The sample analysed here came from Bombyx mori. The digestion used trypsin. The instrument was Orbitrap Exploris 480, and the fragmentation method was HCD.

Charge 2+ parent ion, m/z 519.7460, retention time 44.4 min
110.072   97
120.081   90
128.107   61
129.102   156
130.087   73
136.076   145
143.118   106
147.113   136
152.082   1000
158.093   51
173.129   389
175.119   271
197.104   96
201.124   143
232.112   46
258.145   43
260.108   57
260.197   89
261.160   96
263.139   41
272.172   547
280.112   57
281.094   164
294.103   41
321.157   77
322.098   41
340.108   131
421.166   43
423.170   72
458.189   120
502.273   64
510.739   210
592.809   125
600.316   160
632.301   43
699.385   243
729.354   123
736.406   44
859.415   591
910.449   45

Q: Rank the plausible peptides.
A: (ac)-HC(cam)VYVYR
Confidence: very likely

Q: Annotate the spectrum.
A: y1 at 175.119, y4 at 600.316, y5 at 699.385, y6 at 859.415, b2 at 340.108, y1-NH3 at 158.093, y2-NH3 at 321.157, b2-H2O at 322.098, b3-H2O at 421.166, a1 at 152.082, precursor-H2O++ at 510.739, C(cam)V-CO internal at 232.112, C(cam)V internal at 260.108, VY internal at 263.139, C(cam)VY internal at 423.170, immonium H at 110.072, immonium Y at 136.076

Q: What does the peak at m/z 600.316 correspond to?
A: The peak at m/z 600.316 is the ion y4, which here means the last 4 residues (YVYR), charge 1+.